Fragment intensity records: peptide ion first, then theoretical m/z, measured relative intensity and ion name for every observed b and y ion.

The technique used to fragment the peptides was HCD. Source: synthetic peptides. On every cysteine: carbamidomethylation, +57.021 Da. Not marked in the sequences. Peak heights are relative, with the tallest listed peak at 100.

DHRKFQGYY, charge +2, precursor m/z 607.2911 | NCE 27
182.081 13 y1
253.093 8 b2
345.145 7 y2
402.166 3 y3
406.712 6 b6^2
435.222 7 b7^2
516.754 58 b8^2
549.778 100 y8^2
684.358 3 b5
812.416 12 b6
869.438 7 b7
961.489 7 y7

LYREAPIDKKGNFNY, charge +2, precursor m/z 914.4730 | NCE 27
277.155 2 b2
296.124 8 y2
433.256 10 b3
443.193 4 y3
557.235 2 y4
562.298 11 b4
607.848 17 b10^2
614.257 6 y5
633.336 32 b5
636.359 6 b11^2
693.380 22 b12^2
730.388 3 b6
742.352 29 y6
766.915 63 b13^2
776.399 7 y13^2
823.936 72 b14^2
843.472 19 b7
857.931 3 y14^2
870.447 59 y7
958.499 100 b8
985.474 10 y8
1086.594 25 b9
1195.611 13 y10
1214.689 30 b10
1266.648 4 y11
1271.711 4 b11
1385.754 4 b12
1395.690 3 y12

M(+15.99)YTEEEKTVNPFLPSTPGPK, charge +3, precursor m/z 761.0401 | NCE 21
147.113 2 y1
311.106 21 b2
342.190 14 y7^2
398.240 5 y4
412.154 6 b3
520.792 25 y10^2
541.196 2 b4
564.250 4 b9^2
577.814 11 y11^2
586.320 3 y6
621.271 12 b10^2
669.798 8 b11^2
683.372 100 y7
743.332 39 b12^2
796.456 22 y8
799.874 15 b13^2
806.441 3 y15^2
935.483 19 y17^2
942.440 4 b16^2
943.525 3 y9
986.007 21 y18^2
1040.578 19 y10
1127.493 6 b9
1154.620 6 y11
1241.535 12 b10

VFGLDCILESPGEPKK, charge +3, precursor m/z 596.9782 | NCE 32
147.113 17 y1
247.144 41 b2
304.166 17 b3
328.192 21 y6^2
371.708 12 y7^2
372.261 63 y3
417.250 3 b4
436.230 3 y8^2
492.772 5 y9^2
501.303 4 y4
532.277 6 b5
549.314 4 y10^2
558.325 13 y5
629.329 13 y11^2
655.377 78 y6
686.842 24 y12^2
692.307 12 b6
742.409 69 y7
771.895 100 y14^2
805.391 19 b7
845.429 62 y15^2
871.452 62 y8
918.475 7 b8
984.536 59 y9
1257.651 4 y11
1372.678 4 y12

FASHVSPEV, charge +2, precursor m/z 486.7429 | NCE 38
118.086 100 y1
219.113 17 b2
247.129 4 y2
271.640 4 b5^2
315.156 12 b6^2
344.182 22 y3
363.682 6 b7^2
413.209 2 y8^2
431.214 5 y4
443.204 88 b4
542.272 62 b5
629.304 93 b6
726.357 6 b7
855.400 6 b8

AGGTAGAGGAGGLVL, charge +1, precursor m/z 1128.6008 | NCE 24
231.170 1 y2
287.135 1 b4
344.254 1 y3
358.172 1 b5
415.194 2 b6
458.297 1 y5
486.231 5 b7
529.334 2 y6
543.252 6 b8
586.356 9 y7
600.274 9 b9
643.377 28 y8
671.311 29 b10
714.414 8 y9
728.332 11 b11
771.436 23 y10
785.354 16 b12
842.473 10 y11
898.438 66 b13
943.521 3 y12
997.506 100 b14
1000.542 7 y13
1057.564 2 y14

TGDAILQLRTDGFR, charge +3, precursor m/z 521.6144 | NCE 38
159.076 47 b2
175.119 31 y1
274.103 56 b3
298.145 1 y5^2
322.187 2 y2
345.140 14 b4
376.196 3 y6^2
379.209 89 y3
432.738 9 y7^2
458.225 2 b5
494.236 5 y4
496.767 19 y8^2
553.309 98 y9^2
595.283 12 y5
609.851 58 y10^2
645.370 100 y11^2
694.862 3 b13^2
702.883 68 y12^2
731.394 70 y13^2
751.385 1 y6
864.469 1 y7
968.552 1 b9
992.527 1 y8

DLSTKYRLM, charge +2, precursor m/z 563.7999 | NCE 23
150.058 11 y1
229.118 25 b2
263.142 6 y2
316.150 9 b3
355.705 2 y5^2
406.228 12 y6^2
417.198 4 b4
419.243 6 y3
432.732 10 b7^2
449.744 100 y7^2
489.274 29 b8^2
506.286 87 y8^2
545.293 5 b5
582.307 40 y4
708.356 3 b6
710.402 13 y5
811.449 14 y6
864.457 2 b7
898.482 23 y7

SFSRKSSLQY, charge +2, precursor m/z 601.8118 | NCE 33
182.081 47 y1
235.108 57 b2
310.140 47 y2
322.140 5 b3
347.188 5 b6^2
390.704 9 b7^2
423.224 11 y3
441.246 2 y7^2
447.246 28 b8^2
478.241 25 b4
484.762 23 y8^2
510.256 1 y4
511.275 83 b9^2
558.296 7 y9^2
606.336 31 b5
693.368 23 b6
725.383 5 y6
780.400 41 b7
881.484 4 y7
893.484 100 b8
968.516 27 y8
1021.543 21 b9
1115.584 1 y9

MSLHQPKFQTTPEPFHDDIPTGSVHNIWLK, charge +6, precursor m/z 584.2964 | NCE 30
147.113 64 y1
219.080 24 b2
235.115 9 b4^2
260.197 43 y2
299.144 7 b5^2
405.735 40 y6^2
417.900 28 y11^3
446.276 37 y3
455.269 12 y7^2
466.240 39 b12^3
469.223 38 b4
485.252 12 b8^2
498.785 8 y8^2
527.296 47 y9^2
532.279 12 y14^3
549.282 22 b9^2
559.360 11 y4
577.819 39 y10^2
577.965 25 y15^3
597.281 76 b5
599.805 23 b10^2
626.346 100 y11^2
626.988 12 y16^3
650.329 31 b11^2
659.339 81 y17^3
673.403 40 y5
682.888 13 y12^2
694.334 12 b6
702.353 17 y18^3
712.998 21 b18^3
734.704 33 y19^3
768.387 11 y20^3
797.915 10 y14^2
810.462 50 y6
866.444 20 y15^2
885.438 7 b15^2
939.979 8 y16^2
988.505 33 y17^2
996.562 10 y8
1053.584 26 y9
1154.632 22 y10
1251.684 33 y11